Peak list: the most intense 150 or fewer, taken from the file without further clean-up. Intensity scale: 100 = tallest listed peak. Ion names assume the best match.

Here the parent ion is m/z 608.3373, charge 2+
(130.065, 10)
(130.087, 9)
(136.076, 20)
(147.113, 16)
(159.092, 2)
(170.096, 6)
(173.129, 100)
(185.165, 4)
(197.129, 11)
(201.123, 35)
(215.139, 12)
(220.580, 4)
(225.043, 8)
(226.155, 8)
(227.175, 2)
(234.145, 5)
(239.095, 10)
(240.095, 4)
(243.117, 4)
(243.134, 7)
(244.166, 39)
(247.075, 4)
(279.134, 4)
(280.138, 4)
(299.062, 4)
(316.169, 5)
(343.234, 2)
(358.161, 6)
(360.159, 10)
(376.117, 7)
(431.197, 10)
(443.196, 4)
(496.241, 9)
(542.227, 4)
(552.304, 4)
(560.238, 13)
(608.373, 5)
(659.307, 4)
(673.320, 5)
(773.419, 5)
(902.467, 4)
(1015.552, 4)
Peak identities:
147.113 y1 +K
244.166 y2 +P
343.234 y3 +V
773.419 y7
902.467 y8 +E
1015.552 y9 +I
201.123 b2 +TV
130.087 y1-NH3
226.155 y2-H2O
173.129 a2
197.129 int. VP
215.139 int. IE-CO
243.134 int. IE
247.075 int. DM
316.169 int. MLA
358.161 int. IED
360.159 int. DML
376.117 int. EDM
431.197 int. DMLA
Top hit: TVIEDMLAVPK
Match confidence: 0.99
Modifications: none
Molecular formula: C54H94N12O17S
Theoretical neutral mass: 1214.6581 Da
Mass error: +1.6 ppm
Share of listed intensity explained: 68%
Backbone bonds with an ion: 6 of 10
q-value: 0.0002
Protein: Growth arrest specific 1 (GAS1, A0A9L0R3U8)
Location: 208-218
Taxon: Equus caballus
Precursor neutral mass: 1214.660 Da

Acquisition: Taxonomy: Equus caballus. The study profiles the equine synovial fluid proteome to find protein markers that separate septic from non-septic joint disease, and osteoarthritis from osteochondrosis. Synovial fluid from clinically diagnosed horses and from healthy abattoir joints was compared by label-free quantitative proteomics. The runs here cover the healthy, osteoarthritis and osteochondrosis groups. Sample conditions: material: synovial fluid; health: healthy; collection: post mortem, abattoir; extract: ProteoMiner low-abundance protein enrichment, on-bead tryptic digest. Enzymatic digestion was performed using trypsin. Acquisition instrument: Q Exactive.